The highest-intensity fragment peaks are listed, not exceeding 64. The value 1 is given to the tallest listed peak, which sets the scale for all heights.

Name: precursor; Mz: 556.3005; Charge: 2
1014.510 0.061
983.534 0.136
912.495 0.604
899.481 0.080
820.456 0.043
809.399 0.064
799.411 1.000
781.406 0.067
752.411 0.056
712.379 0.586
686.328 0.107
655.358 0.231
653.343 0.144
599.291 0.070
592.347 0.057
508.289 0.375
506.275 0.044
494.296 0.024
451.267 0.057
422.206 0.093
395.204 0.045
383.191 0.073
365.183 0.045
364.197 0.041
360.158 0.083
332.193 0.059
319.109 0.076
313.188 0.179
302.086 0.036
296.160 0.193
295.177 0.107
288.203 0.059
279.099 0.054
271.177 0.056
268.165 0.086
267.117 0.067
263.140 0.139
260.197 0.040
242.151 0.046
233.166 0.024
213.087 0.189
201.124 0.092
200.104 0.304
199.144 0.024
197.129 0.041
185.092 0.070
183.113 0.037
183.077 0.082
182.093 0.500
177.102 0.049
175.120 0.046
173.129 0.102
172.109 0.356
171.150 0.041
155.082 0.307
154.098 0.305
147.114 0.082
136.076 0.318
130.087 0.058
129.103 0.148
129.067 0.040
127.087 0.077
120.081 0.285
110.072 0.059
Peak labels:
m/z 288.203: y_2 +RL
m/z 451.267: y_3 +Y
m/z 508.289: y_4 +G
m/z 655.358: y_5 +F
m/z 712.379: y_6 +G
m/z 799.411: y_7 +S
m/z 912.495: y_8 +L
m/z 983.534: y_9 +A
m/z 200.104: b_2 +QA
m/z 313.188: b_3 +L
m/z 271.177: y_2-NH3
m/z 781.406: y_7-H2O
m/z 182.093: b_2-H2O
m/z 183.077: b_2-NH3
m/z 295.177: b_3-H2O
m/z 296.160: b_3-NH3
m/z 383.191: b_4-NH3
m/z 172.109: a_2
m/z 173.129: internal-LS-CO
m/z 183.113: internal-LS-H2O
m/z 201.124: internal-LS
m/z 120.081: imm F
m/z 136.076: imm Y
First choice: QALSGFGYRL
Posterior probability: 99%
Modified residues: none
Molecular formula: C51H78N14O14
Calculated mass: 1110.5822 Da
Matched intensity: 64%
Cleavages seen: 8 of 9
Species: Homo sapiens
Observed mass: 1110.586 Da
Residues whose order the peaks leave open: R9-L10

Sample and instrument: The sample material stems from Homo sapiens. Experimental condition: strain: HEK293T; material: cells; method: Q Exactive, data-dependent MS/MS. MS/MS fragmentation: HCD.